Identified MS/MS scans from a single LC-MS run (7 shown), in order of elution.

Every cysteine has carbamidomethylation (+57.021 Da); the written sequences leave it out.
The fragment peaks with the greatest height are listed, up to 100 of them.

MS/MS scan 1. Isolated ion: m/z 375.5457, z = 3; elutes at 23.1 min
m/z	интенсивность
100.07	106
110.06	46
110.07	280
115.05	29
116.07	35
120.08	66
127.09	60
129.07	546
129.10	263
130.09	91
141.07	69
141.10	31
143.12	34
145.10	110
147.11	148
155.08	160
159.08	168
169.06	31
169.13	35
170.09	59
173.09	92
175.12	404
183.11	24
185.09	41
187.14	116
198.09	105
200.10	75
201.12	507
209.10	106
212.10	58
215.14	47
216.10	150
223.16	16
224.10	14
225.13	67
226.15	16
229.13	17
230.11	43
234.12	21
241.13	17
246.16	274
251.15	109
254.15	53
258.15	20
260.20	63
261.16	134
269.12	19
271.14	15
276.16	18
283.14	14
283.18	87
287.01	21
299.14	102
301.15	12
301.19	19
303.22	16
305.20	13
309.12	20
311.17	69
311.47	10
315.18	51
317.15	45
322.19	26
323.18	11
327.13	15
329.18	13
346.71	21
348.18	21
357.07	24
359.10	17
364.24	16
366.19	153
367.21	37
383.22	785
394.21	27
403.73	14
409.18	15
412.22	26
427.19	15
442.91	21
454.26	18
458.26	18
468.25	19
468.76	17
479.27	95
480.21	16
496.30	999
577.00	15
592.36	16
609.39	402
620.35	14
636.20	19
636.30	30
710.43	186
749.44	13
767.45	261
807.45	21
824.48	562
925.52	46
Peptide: AGATGGTILHAR
Match confidence: confident
Elemental formula: C47H81N17O15; Monoisotopic mass: 1123.6098 Da; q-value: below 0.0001; Stretches of unproven order: A1-G2
Peak identities: y1 at 175.12, y2 at 246.16, y3 at 383.22, y4 at 496.30, y5 at 609.39, y5++ at 305.20, y6 at 710.43, y7 at 767.45, y8 at 824.48, y9 at 925.52, b2 at 129.07, b3 at 200.10, b4 at 301.15, y2-NH3 at 229.13, y3-NH3 at 366.19, y4-NH3 at 479.27, y5-NH3 at 592.36, y6-H2O++ at 346.71, y7-H2O at 749.44, y8-NH3 at 807.45, y8-H2O++ at 403.73, y9-H2O++ at 454.26, b4-H2O at 283.14, internal-GG at 115.05, internal-TG-H2O at 141.07, internal-AT-CO at 145.10, internal-AT-H2O at 155.08, internal-TG at 159.08, internal-AT at 173.09, internal-TI-CO at 187.14, internal-TGG-H2O at 198.09, internal-HA at 209.10, internal-GAT-H2O at 212.10, internal-TI at 215.14, internal-TGG at 216.10, internal-LH-CO at 223.16, internal-GAT at 230.11, internal-LH at 251.15, internal-TGGT at 317.15, internal-LHA at 322.19, internal-GGTI at 329.18, internal-ILH at 364.24, immonium H at 110.07

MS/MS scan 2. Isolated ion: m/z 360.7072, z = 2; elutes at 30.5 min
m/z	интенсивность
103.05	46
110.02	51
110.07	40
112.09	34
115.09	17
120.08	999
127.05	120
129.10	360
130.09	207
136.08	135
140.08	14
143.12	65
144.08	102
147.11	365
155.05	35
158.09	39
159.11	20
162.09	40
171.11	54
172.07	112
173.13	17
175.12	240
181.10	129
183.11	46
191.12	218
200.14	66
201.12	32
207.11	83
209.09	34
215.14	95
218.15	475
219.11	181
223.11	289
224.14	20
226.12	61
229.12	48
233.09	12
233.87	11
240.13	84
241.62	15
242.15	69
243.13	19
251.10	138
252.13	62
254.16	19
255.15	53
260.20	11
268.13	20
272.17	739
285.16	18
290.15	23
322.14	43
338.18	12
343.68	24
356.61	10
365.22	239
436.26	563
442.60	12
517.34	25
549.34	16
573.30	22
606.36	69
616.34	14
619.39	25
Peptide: NGLAFAK
Match confidence: confident
Elemental formula: C33H53N9O9; Monoisotopic mass: 719.3966 Da; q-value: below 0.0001; Stretches of unproven order: none
Peak identities: y1 at 147.11, y2 at 218.15, y3 at 365.22, y4 at 436.26, y5 at 549.34, y6 at 606.36, b2 at 172.07, b3 at 285.16, y1-H2O at 129.10, y1-NH3 at 130.09, y2-H2O at 200.14, y2-NH3 at 201.12, b2-NH3 at 155.05, b3-NH3 at 268.13, b4-H2O at 338.18, a2 at 144.08, internal-GL-CO at 143.12, internal-GL at 171.11, internal-AF-CO at 191.12, internal-AF at 219.11, internal-GLA at 242.15, internal-AFA at 290.15, immonium F at 120.08

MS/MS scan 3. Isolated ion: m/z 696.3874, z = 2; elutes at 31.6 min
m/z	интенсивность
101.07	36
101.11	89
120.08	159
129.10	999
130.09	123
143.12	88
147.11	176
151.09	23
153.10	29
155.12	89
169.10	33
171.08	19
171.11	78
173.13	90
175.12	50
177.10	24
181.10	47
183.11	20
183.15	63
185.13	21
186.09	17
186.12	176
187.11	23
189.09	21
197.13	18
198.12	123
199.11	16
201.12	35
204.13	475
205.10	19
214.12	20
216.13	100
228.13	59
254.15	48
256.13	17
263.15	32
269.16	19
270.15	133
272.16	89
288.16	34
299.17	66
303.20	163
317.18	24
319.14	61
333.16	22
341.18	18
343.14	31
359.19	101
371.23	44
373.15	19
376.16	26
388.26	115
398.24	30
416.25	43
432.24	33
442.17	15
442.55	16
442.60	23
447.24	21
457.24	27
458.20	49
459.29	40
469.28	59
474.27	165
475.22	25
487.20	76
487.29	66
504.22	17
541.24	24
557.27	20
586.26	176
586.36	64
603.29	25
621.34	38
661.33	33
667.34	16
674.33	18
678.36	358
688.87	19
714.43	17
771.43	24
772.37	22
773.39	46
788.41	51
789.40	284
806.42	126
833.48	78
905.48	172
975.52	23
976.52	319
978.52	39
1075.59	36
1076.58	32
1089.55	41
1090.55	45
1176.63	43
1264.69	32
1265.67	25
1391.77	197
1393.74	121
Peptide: KSTVAVQGFGNVGK
Match confidence: confident
Elemental formula: C61H102N18O19; Monoisotopic mass: 1390.7569 Da; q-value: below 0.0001; Stretches of unproven order: K1-S2
Peak identities: y1 at 147.11, y2 at 204.13, y3 at 303.20, y5 at 474.27, y6 at 621.34, y7 at 678.36, y8 at 806.42, y9 at 905.48, y10 at 976.52, y11 at 1075.59, y12 at 1176.63, b2 at 216.13, b3 at 317.18, b4 at 416.25, b5 at 487.29, b6 at 586.36, b7 at 714.43, b8 at 771.43, b10 at 975.52, y1-H2O at 129.10, y1-NH3 at 130.09, y2-H2O at 186.12, y2-NH3 at 187.11, y5-NH3 at 457.24, y7-NH3 at 661.33, y8-NH3 at 789.40, b2-H2O at 198.12, b2-NH3 at 199.11, b3-H2O at 299.17, b4-H2O at 398.24, b5-H2O at 469.28, a1 at 101.11, a4 at 388.26, a5 at 459.29, prec at 1391.77, internal-VA-CO at 143.12, internal-ST-H2O at 171.08, internal-VA at 171.11, internal-TV-CO at 173.13, internal-GF-CO at 177.10, internal-TV-H2O at 183.11, internal-QG at 186.09, internal-ST at 189.09, internal-TV at 201.12, internal-GF at 205.10, internal-NV at 214.12, internal-VQ at 228.13, internal-TVA-H2O at 254.15, internal-STV-H2O at 270.15, internal-TVA at 272.16, internal-STV at 288.16, internal-FGN at 319.14, internal-QGF at 333.16, internal-STVA at 359.19, internal-TVAV at 371.23, internal-GFGN at 376.16, immonium Q at 101.07, immonium F at 120.08

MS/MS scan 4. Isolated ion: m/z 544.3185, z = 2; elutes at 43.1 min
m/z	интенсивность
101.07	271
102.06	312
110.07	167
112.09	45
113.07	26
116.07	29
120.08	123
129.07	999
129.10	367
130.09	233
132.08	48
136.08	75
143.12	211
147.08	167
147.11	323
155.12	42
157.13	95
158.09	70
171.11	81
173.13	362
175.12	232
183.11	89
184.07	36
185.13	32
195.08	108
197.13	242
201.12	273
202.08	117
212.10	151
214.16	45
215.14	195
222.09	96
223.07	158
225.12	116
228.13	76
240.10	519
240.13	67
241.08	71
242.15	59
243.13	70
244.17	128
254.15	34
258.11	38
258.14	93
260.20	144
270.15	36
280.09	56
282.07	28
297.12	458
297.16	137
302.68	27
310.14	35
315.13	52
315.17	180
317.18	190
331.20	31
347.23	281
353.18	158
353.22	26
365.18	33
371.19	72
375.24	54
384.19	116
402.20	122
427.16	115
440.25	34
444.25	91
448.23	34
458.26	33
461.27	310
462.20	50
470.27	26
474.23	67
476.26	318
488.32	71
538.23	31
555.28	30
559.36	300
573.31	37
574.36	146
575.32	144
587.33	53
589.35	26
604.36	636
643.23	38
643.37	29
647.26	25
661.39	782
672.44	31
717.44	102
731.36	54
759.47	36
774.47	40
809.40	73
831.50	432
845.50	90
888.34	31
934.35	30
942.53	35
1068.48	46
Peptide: ELQIPGFRK
Match confidence: fairly confident
Elemental formula: C50H82N14O13; Monoisotopic mass: 1086.6186 Da; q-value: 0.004; Stretches of unproven order: E1-L2, P5-R8
Peak identities: y1 at 147.11, y5 at 604.36, y5++ at 302.68, y6 at 717.44, y7 at 845.50, b2 at 243.13, b3 at 371.19, y1-H2O at 129.10, y1-NH3 at 130.09, y5-NH3 at 587.33, b2-H2O at 225.12, b3-H2O at 353.18, a1 at 102.06, a2 at 215.14, immonium Q at 101.07, immonium R-NH3 at 112.09, immonium F at 120.08
Further peaks fit a co-eluting peptide: EQGLSLNSLK [z=2] - b2 at 258.11, y2 at 260.20, b3 at 315.13, y3 at 347.23, y4 at 461.27, y5 at 574.36, y6 at 661.39, y8 at 831.50

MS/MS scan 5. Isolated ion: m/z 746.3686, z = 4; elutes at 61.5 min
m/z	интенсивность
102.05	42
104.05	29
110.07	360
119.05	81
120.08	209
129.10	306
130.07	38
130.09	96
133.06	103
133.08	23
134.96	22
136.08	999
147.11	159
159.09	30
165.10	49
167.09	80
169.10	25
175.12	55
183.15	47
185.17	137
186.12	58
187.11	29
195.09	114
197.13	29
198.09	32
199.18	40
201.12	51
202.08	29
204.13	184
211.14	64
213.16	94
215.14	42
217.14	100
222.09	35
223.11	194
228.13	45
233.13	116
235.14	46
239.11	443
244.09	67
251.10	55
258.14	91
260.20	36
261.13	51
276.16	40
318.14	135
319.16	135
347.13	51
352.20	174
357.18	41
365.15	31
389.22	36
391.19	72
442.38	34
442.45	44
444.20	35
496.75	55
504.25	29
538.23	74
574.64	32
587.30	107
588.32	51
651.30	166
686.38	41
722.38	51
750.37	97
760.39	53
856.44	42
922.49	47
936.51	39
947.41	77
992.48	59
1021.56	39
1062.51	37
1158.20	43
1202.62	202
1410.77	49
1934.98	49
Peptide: THLFENIHPIPYGVSYNSYVLM(ox)DEK
Match confidence: fairly confident
Elemental formula: C137H200N32O41S; Monoisotopic mass: 2981.4269 Da; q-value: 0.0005; Stretches of unproven order: T1-H2, F4-H8, P9-I10, P11-G13, V14-Y19, L21-M22
Peak identities: y1 at 147.11, y2 at 276.16, y3 at 391.19, y5 at 651.30, y6 at 750.37, b2 at 239.11, b3 at 352.20, b8 at 992.48, b8++ at 496.75, b10 at 1202.62, b13++ at 760.39, y1-H2O at 129.10, y1-NH3 at 130.09, y2-H2O at 258.14, y5-CH4SO at 587.30, y6-CH4SO at 686.38, internal-VS-H2O at 169.10, internal-PI-CO at 183.15, internal-VL-CO at 185.17, internal-VS at 187.11, internal-NS at 202.08, internal-PI at 211.14, internal-VL at 213.16, internal-SY-CO at 223.11, internal-NI at 228.13, internal-EN at 244.09, internal-SY at 251.10, internal-LM(ox) at 261.13, internal-PYG at 318.14, internal-SYN-H2O at 347.13, internal-ENI at 357.18, internal-SYN at 365.15, internal-LFEN at 504.25, immonium E at 102.05, immonium M at 104.05, immonium H at 110.07, immonium F at 120.08, immonium Y at 136.08

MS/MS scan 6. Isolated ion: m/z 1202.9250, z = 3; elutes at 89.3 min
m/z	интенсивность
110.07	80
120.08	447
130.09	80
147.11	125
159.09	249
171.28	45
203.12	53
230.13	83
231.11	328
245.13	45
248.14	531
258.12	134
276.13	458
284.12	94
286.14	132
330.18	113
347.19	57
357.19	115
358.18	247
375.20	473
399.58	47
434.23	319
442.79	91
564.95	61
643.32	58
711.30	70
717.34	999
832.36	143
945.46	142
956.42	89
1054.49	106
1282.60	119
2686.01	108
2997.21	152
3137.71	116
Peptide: QFVLGDFSTNTWLVPFAEHEMLVIDPADSAEK
Match confidence: fairly confident
Elemental formula: C165H244N38O51S; Monoisotopic mass: 3605.7388 Da; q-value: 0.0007; Stretches of unproven order: Q1-F2, L4-V23, P26-D28, A30-E31
Peak identities: y1 at 147.11, y3 at 347.19, y4 at 434.23, y7 at 717.34, y8 at 832.36, y9 at 945.46, b2 at 276.13, b3 at 375.20, y1-NH3 at 130.09, b2-H2O at 258.12, b3-H2O at 357.19, b3-NH3 at 358.18, b6-NH3 at 643.32, a2 at 248.14, internal-PF at 245.13, internal-DPA at 284.12, internal-LGD at 286.14, immonium H at 110.07, immonium F at 120.08, immonium W at 159.09

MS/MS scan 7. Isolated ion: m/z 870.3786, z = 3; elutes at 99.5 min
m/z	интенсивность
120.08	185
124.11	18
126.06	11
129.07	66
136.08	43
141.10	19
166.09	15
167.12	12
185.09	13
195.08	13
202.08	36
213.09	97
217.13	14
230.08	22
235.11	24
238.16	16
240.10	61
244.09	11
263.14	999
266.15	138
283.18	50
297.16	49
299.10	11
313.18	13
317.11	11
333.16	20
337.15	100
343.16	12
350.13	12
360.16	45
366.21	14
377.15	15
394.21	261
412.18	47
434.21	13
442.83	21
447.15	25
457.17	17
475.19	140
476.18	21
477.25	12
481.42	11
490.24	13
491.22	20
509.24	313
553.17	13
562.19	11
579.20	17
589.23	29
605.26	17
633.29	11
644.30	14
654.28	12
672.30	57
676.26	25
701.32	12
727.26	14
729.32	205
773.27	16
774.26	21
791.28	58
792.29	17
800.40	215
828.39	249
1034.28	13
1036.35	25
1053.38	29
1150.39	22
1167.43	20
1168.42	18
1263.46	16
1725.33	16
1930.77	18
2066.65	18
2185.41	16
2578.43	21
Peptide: (pyro)-QQPPAQDYGVPDFDNSDFDNLPF
Match confidence: fairly confident
Elemental formula: C118H157N27O41; Monoisotopic mass: 2608.1030 Da; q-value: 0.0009; Stretches of unproven order: Q1-Q2, A5-L21
Peak identities: y1 at 166.09, y2 at 263.14, b2 at 240.10, b3 at 337.15, b4 at 434.21, internal-PPA at 266.15, internal-PAQ at 297.16, internal-DNS-H2O at 299.10, internal-DNS at 317.11, internal-DNL at 343.16, internal-PDF at 360.16, internal-FDN at 377.15, internal-QPPA at 394.21, internal-PAQD at 412.18, internal-PPAQD at 509.24, internal-PDFDN at 589.23, internal-PPAQDY at 672.30, internal-PDFDNS at 676.26, immonium F at 120.08, immonium Y at 136.08

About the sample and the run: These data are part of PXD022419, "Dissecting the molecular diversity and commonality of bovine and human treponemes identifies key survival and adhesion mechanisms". Digestion was done with trypsin. Mass spectrometer: Q Exactive.